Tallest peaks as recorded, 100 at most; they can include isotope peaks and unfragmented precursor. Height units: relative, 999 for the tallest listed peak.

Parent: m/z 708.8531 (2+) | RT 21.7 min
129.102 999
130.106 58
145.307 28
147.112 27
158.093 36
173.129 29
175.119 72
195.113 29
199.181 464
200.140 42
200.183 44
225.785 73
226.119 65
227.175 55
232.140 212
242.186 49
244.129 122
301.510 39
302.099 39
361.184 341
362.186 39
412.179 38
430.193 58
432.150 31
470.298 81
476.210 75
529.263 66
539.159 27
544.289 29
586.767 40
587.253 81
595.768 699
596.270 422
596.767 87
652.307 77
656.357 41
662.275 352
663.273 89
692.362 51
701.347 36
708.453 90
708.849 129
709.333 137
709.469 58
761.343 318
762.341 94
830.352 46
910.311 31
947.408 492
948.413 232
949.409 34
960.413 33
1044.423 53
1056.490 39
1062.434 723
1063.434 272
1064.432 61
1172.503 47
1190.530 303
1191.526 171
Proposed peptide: LIKDGEVGEDEGR (confidence 99%)
Modified residues: none
Elemental formula: C58H97N17O24
Error: +1.7 ppm
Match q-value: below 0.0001
Protein match: Ribosome-recycling factor (frr, A0ABY6IET0)
Protein positions: 142-154
Observed mass: 1415.692 Da
Marked peaks:
| m/z | ion |
|---|---|
| 1062.43 | y(10) |
| 595.77 | y(11)++ |
| 947.41 | y(9) |
| 199.18 | a(2) |
| 596.27 | y(11)++ isotope |
| 662.28 | y(6) |
| 361.18 | y(3) |
| 761.34 | y(7) |
| 1190.53 | y(11) |
| 1063.43 | y(10) isotope |
| 948.41 | y(9) isotope |
| 232.14 | y(2) |
| 1191.53 | y(11) isotope |
| 708.85 | prec++ |
| 244.13 | int KD |
| 762.34 | y(7) isotope |
| 663.27 | y(6) isotope |
| 596.77 | y(11)++ 2nd isotope |
| 470.30 | b(4) |
| 652.31 | y(12)++ |
| 476.21 | y(4) |
| 175.12 | y(1) |
| 1064.43 | y(10) 2nd isotope |
| 430.19 | int KDGE |
| 227.18 | b(2) |
| 1044.42 | y(10)-H2O |
| 242.19 | int IK |
| 200.18 | a(2) isotope |
| 656.36 | b(6) |
| 586.77 | y(11)-H2O++ |
| 362.19 | y(3) isotope |
| 302.10 | int DGE |
| 158.09 | y(1)-NH3 |
| 949.41 | y(9) 2nd isotope |

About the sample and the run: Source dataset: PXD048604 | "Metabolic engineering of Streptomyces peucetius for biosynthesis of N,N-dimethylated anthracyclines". The sample was taken from Streptomyces peucetius subsp. caesius. Protease: trypsin. Fragment spectra were generated by HCD and measured on Q Exactive HF.